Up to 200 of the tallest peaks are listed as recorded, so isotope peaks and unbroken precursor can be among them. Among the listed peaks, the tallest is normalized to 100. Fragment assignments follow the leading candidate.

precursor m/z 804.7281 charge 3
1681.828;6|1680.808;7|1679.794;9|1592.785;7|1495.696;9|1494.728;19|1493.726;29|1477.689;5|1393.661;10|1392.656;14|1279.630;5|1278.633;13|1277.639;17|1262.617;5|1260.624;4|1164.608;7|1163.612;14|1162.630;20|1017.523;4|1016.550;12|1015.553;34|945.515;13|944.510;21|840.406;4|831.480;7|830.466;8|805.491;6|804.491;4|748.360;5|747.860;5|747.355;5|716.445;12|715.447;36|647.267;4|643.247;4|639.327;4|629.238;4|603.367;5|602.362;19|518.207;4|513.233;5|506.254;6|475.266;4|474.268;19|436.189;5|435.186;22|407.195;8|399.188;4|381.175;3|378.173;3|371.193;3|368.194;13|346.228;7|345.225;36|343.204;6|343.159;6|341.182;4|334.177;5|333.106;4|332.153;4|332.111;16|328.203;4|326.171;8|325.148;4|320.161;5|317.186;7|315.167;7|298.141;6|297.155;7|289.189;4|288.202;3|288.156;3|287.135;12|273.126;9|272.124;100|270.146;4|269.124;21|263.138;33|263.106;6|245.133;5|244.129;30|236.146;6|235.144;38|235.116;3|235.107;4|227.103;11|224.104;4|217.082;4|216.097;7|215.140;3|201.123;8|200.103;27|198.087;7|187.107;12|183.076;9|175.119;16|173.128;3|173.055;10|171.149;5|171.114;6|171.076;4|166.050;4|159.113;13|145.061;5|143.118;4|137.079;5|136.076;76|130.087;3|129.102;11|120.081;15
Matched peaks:
  175.119 y1+
  288.202 y2+
  345.225 y3+
  474.268 y4+
  602.362 y5+
  715.447 y6+
  830.466 y7+
  944.510 y8+
  1015.553 y9+
  1162.630 y10+
  1277.639 y11+
  639.327 y11++
  1392.656 y12+
  1493.726 y13+
  747.355 y13++
  1592.785 y14+
  1679.794 y15+
  840.406 y15++
  173.055 b2+
  272.124 b3+
  435.186 b4+
  328.203 y3-NH3+
  1260.624 y11-NH3+
  145.061 a2+
  244.129 a3+
  143.118 int VA-CO
  159.113 int SV-CO
  171.114 int VA
  173.128 int VT-CO
  187.107 int SV
  198.087 int QS-H2O
  200.103 int AQ
  201.123 int VT
  216.097 int QS
  217.082 int TD
  235.144 int VY-CO
  263.138 int VY
  269.124 int AQS-H2O
  270.146 int SVT-H2O
  287.135 int AQS
  288.156 int SVT
  297.155 int QSV-H2O
  315.167 int QSV
  320.161 int GVY
  332.111 int TDD
  334.177 int YVA
  343.159 int NDL
  120.081 imm F
  136.076 imm Y
  137.079 imm Y iso1
  236.146 int VY-CO iso1
  245.133 a3+ iso1
  273.126 b3+ iso1
  346.228 y3+ iso1
  436.189 b4+ iso1
  475.266 y4+ iso1
  603.367 y5+ iso1
  716.445 y6+ iso1
  747.860 y13++ iso1
  748.360 y13++ iso2
  945.515 y8+ iso1
  1016.550 y9+ iso1
  1278.633 y11+ iso1
  1279.630 y11+ iso2
  1393.661 y12+ iso1
  1494.728 y13+ iso1
  1680.808 y15+ iso1
Possible peptides:
* DGVYVAQSVTDDFANDLKEGLR (prob. 99%)
Formula: C104H162N28O38 | Calculated mass: 2411.1605 Da | Error: +0.8 ppm | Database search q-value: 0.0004 | Measured neutral mass: 2411.162 Da

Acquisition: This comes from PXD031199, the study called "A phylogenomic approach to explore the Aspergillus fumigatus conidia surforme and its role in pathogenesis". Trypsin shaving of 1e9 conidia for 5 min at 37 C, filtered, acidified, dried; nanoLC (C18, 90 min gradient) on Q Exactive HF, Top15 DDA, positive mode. Sample conditions: material: conidial surface peptides (trypsin shaving); medium: potato dextrose agar. The digestion used trypsin. The peptides were measured on Q Exactive HF.